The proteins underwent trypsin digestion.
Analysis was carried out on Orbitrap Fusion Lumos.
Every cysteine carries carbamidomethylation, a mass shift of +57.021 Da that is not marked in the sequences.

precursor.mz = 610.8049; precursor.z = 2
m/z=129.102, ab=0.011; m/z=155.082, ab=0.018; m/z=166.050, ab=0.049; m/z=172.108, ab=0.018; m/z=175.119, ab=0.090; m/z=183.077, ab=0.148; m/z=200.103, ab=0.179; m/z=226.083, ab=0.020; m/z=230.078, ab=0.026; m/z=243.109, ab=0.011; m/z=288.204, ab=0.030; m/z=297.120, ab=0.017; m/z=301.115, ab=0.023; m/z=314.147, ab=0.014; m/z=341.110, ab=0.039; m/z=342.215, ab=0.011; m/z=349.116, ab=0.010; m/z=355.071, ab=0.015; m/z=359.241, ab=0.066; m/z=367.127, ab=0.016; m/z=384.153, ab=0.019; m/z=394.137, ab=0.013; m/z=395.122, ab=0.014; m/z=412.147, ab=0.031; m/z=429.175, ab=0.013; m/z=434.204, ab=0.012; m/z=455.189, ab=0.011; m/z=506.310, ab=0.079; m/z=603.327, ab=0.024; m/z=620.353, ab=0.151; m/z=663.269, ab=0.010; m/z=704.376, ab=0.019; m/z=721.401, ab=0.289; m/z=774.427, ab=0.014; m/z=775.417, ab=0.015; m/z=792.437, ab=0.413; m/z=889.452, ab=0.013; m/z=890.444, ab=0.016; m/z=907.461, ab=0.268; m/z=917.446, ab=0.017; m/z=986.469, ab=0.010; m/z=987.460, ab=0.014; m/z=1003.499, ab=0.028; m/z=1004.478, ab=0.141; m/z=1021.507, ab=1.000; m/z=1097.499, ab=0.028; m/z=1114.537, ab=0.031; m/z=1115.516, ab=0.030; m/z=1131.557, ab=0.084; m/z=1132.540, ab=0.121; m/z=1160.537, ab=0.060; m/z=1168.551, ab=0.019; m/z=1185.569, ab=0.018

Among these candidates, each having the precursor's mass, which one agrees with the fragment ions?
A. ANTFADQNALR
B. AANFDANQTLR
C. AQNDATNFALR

AQNDATNFALR (C). Counting the matched b and y ions gives 4 for A, 2 for B and 12 for C.

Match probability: 99%
Fragment assignments: 175.119 [y1], 288.204 [y2], 359.241 [y3], 506.310 [y4], 620.353 [y5], 721.401 [y6], 792.437 [y7], 907.461 [y8], 1021.507 [y9], 200.103 [b2], 314.147 [b3], 429.175 [b4], 342.215 [y3-17], 603.327 [y5-17], 704.376 [y6-17], 774.427 [y7-18], 775.417 [y7-17], 889.452 [y8-18], 890.444 [y8-17], 1003.499 [y9-18], 1004.478 [y9-17], 1131.557 [y10-18], 1132.540 [y10-17], 183.077 [b2-17], 297.120 [b3-17], 412.147 [b4-17], 172.108 [a2], 230.078 [ND internal], 243.109 [QN internal], 301.115 [NDA internal], 434.204 [ATNF internal]